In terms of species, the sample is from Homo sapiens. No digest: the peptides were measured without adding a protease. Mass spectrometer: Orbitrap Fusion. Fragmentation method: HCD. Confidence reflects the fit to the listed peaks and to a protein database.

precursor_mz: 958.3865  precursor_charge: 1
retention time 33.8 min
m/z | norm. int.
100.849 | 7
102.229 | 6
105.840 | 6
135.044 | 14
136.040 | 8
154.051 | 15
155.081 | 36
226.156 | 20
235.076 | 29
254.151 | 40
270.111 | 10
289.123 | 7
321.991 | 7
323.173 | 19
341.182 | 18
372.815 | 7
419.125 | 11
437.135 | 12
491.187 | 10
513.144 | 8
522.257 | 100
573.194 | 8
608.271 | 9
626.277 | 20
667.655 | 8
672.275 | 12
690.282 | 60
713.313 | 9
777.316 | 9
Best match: SM[Oxidation]SDPGVSY
P(correct): 98%
Modified residues: oxidation on M2
Calculated monoisotopic mass: 957.3750 Da
Mass error: +4.4 ppm
Ions assigned: y5 at 522.257; b7 at 690.282; PGV internal at 254.151; PG internal at 155.081; b2 at 235.076; b7-CH4SO at 626.277; PGVS internal at 341.182; b7-H2O at 672.275; b4 at 437.135; b4-H2O at 419.125; DPG internal at 270.111; b8 at 777.316; b8-CH4SO at 713.313; b6-H2O at 573.194